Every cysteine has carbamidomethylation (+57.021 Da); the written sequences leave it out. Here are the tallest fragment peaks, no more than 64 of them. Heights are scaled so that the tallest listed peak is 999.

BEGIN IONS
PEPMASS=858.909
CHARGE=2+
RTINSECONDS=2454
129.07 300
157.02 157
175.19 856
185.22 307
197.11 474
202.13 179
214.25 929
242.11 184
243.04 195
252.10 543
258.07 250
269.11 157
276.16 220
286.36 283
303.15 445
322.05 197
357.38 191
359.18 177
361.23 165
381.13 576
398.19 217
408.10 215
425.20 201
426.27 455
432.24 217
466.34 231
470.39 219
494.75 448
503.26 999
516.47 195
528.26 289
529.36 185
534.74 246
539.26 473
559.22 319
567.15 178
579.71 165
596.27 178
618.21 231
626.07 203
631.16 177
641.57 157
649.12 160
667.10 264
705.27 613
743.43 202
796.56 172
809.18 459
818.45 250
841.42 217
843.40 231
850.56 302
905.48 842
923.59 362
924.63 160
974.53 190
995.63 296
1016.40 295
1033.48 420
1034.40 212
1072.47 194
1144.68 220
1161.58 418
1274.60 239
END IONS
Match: HNELSTLEAEM[Oxidation]AVEK, probability 0.90
Theoretical neutral mass: 1715.8036 Da | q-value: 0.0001 | Organism: Mycolicibacterium smegmatis | Order not shown by the fragments: H1-N2, L4-A9, E10-V13, E14-K15
Fragment matches:
129.07: y1-H2O
252.10: b2
258.07: y2-H2O
276.16: y2
381.13: b3
466.34: a4
995.63: b9

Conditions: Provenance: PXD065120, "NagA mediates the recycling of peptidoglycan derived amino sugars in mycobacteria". organism=Mycolicibacterium smegmatis. Sample conditions: material: whole cells; medium: Middlebrook 7H9; time: mid-exponential phase (OD600 0.8); genotype: nagA deletion mutant. The proteins underwent trypsin digestion. Spectra were acquired on Orbitrap Fusion. Fragment tolerance: 0.5 m/z.